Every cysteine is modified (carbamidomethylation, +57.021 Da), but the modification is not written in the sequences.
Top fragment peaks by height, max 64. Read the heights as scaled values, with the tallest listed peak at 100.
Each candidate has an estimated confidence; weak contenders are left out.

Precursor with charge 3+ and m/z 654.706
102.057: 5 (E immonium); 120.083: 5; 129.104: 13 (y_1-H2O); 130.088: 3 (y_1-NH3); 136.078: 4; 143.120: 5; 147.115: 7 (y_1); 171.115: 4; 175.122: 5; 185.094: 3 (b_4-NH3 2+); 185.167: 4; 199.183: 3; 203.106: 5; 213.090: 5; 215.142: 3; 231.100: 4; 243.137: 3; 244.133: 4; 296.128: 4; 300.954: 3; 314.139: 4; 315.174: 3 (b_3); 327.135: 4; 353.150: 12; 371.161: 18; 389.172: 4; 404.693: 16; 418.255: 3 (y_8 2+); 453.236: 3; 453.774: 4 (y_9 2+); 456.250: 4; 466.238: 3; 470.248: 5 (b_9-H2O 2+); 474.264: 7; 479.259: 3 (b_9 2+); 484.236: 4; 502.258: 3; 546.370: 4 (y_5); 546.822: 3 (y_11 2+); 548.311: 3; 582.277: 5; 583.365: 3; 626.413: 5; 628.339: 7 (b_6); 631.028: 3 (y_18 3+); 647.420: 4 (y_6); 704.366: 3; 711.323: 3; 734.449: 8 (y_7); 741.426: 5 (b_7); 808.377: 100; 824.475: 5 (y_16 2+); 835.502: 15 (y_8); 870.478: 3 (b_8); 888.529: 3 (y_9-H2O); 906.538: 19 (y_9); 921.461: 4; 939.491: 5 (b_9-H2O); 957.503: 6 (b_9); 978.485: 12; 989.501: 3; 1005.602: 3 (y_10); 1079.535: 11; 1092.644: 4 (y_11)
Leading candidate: AN[+0.9840]KAELIESVATSTGLTKK
Confidence: probable
Molecular formula: C84H148N22O31
Theoretical neutral mass: 1961.0681 Da
Share of listed intensity explained: 33%
Cleavages seen: 12 of 18
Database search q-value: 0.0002
Neutral mass: 1961.096 Da
Order not shown by the fragments: N2-K3, A4-L6, G15-K18

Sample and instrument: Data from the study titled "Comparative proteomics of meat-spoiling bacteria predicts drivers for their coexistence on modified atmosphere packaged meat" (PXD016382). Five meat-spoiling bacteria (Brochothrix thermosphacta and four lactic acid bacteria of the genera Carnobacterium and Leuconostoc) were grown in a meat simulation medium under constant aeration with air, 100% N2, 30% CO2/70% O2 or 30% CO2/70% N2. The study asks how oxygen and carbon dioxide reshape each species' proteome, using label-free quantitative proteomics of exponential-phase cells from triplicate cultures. Sample conditions: material: bacterial cells; medium: meat simulation medium; time: exponential growth phase. Cleaved with trypsin. Note that the data were acquired on Q Exactive HF-X with HCD fragmentation.